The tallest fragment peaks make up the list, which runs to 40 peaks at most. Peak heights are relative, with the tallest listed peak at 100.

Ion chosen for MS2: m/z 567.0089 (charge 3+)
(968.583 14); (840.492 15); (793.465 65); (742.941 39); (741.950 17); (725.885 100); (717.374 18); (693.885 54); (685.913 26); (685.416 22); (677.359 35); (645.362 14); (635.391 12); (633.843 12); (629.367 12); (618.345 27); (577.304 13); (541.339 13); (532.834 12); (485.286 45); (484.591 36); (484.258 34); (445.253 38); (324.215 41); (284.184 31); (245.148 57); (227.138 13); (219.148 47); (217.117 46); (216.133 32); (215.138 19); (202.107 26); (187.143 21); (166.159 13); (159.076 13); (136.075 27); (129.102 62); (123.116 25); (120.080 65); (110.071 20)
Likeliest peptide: ITELRVQKLSVSKPT - good, 90%
Molecular formula: C75H135N21O23; Calculated monoisotopic mass: 1698.0040 Da; Explained intensity: 26%; Bonds covered: 6 of 14; Protein match: V-set and immunoglobulin domain-containing protein 4 (VSIG4, Q9Y279); Species: Homo sapiens; Order not shown by the fragments: E3-Q7, S10-K13, P14-T15
Annotation:
(968.583 14) (b8); (840.492 15) (b7); (793.465 65) (y14^2+); (742.941 39) (y13^2+); (741.950 17) (b13^2+); (725.885 100) (?); (717.374 18) (?); (693.885 54) (?); (685.913 26) (?); (685.416 22) (?); (677.359 35) (?); (645.362 14) (?); (635.391 12) (?); (633.843 12) (?); (629.367 12) (?); (618.345 27) (y6); (577.304 13) (?); (541.339 13) (b9^2+); (532.834 12) (?); (485.286 45) (y9-H2O^2+); (484.591 36) (?); (484.258 34) (?); (445.253 38) (?); (324.215 41) (?); (284.184 31) (?); (245.148 57) (?); (227.138 13) (?); (219.148 47) (?); (217.117 46) (y2); (216.133 32) (?); (215.138 19) (b2); (202.107 26) (?); (187.143 21) (a2); (166.159 13) (?); (159.076 13) (?); (136.075 27) (?); (129.102 62) (?); (123.116 25) (?); (120.080 65) (?); (110.071 20) (?)

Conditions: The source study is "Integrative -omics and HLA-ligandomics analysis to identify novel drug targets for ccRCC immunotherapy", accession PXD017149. The sample is from Homo sapiens. The peptides went into the measurement without being digested by a protease. The fragmentation method was HCD, and the measurements were made on LTQ Orbitrap.